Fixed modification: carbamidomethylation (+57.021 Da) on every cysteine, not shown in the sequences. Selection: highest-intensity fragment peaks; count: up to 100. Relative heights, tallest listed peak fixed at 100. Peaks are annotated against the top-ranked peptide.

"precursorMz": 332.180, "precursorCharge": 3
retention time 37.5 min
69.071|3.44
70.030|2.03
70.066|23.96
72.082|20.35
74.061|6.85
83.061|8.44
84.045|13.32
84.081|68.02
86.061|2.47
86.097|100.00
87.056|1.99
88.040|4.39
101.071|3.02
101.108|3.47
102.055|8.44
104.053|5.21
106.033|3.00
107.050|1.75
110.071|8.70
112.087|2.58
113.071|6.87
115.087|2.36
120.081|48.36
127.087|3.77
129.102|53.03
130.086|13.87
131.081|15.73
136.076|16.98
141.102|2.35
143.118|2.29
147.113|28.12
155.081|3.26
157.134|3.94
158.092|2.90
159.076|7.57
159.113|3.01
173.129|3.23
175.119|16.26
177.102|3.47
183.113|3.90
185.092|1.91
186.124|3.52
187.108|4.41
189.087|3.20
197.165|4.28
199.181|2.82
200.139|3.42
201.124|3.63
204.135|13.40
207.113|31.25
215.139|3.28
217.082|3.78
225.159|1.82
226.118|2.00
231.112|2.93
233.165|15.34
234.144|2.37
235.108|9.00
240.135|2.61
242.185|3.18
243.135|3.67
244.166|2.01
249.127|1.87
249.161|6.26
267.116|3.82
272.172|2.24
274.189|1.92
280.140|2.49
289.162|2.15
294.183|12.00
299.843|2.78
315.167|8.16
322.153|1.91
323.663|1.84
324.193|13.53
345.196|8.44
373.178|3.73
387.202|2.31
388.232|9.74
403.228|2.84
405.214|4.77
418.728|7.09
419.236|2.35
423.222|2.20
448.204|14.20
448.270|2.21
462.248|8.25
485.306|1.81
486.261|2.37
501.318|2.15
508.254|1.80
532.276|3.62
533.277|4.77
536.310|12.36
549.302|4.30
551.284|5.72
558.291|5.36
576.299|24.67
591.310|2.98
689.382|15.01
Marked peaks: 147.113 (y1), 74.061 (y1++), 204.135 (y2), 448.204 (y4), 576.299 (y5), 689.382 (y6), 345.196 (y6++), 418.728 (y7++), 462.248 (y8++), 159.076 (b2), 129.102 (y1-H2O), 130.086 (y1-NH3), 186.124 (y2-H2O), 187.108 (y2-NH3), 315.167 (y3-H2O), 558.291 (y5-H2O), 280.140 (y5-NH3++), 131.081 (a2), 84.045 (E-H2O immonium), 84.081 (K-NH3 immonium), 86.097 (L/I immonium), 88.040 (D immonium), 101.108 (K immonium), 102.055 (E immonium), 120.081 (F immonium)
Putative peptide: ASFIKDEGK [99%]
Elemental formula: C44H71N11O15 | Matched intensity: 56% | Backbone bonds with an ion: 7 of 8 | Taxon: Homo sapiens | Neutral mass: 993.518 Da

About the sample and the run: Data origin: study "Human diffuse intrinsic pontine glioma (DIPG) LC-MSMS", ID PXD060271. This sample is of Homo sapiens origin. Proteolysis was carried out with trypsin. Fragmentation by HCD; spectra measured on Q Exactive HF.